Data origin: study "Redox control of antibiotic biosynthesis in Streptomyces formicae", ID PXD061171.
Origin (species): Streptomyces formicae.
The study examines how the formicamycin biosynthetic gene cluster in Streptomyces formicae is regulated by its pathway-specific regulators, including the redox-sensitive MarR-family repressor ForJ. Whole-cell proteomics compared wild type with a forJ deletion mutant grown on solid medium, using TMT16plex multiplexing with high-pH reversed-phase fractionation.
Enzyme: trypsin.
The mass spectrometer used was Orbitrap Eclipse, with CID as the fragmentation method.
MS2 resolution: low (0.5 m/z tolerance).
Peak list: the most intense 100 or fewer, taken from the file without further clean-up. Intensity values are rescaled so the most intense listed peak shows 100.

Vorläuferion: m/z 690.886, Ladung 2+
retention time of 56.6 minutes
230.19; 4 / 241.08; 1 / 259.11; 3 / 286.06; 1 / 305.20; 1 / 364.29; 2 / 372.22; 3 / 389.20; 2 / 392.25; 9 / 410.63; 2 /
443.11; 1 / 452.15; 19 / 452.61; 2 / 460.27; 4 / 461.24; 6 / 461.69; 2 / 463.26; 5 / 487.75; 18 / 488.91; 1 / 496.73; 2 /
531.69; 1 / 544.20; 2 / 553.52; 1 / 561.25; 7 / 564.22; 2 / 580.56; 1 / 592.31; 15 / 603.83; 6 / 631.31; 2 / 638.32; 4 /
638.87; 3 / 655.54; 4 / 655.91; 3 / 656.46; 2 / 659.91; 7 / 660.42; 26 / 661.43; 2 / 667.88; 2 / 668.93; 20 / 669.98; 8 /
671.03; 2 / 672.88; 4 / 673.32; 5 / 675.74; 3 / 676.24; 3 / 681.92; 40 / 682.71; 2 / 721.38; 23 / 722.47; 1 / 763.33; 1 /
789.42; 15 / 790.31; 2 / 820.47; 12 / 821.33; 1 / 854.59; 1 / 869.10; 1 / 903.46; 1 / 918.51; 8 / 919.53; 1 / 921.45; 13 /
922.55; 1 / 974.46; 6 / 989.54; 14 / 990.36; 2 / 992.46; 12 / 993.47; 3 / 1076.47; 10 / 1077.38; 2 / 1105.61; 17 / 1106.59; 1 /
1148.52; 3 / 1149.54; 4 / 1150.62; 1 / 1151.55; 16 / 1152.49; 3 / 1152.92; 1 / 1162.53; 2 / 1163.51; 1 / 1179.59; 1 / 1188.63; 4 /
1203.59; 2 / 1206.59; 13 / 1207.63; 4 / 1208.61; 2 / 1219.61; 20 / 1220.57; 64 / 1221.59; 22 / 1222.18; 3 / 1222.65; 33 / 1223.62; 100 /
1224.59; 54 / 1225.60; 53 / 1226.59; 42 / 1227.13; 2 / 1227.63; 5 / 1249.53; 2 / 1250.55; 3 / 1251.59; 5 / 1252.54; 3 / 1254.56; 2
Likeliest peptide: (+304.21)-SAEEVTALTR, very high, 99%
Chemical formula: C52[13C]7H102N14[15N]2O21; Calculated mass: 1379.7581 Da; Intensity explained: 30%; Bond coverage: 9 of 9; Neutral mass: 1379.757 Da; Stretches of unproven order: none
Matched peaks: 681.92: precursor-H2O++, 660.42: y6+, 721.38: b4+, 1105.61: b8+, 789.42: y7+, 592.31: b3+, 989.54: y9+, 1206.59: b9+, 921.45: b6+, 820.47: b5+, 992.46: b7+, 392.25: b1+, 918.51: y8+, 561.25: y5+, 974.46: b7-H2O+, 463.26: b2+, 460.27: y4+, 1188.63: b9-H2O+, 1207.63: b9+ iso1, 259.11: y2-NH3+, 993.47: b7+ iso1, 372.22: y3-NH3+, 990.36: y9+ iso1, 661.43: y6+ iso1, 790.31: y7+ iso1, 722.47: b4+ iso1, 821.33: b5+ iso1, 1106.59: b8+ iso1, 919.53: y8+ iso1, 922.55: b6+ iso1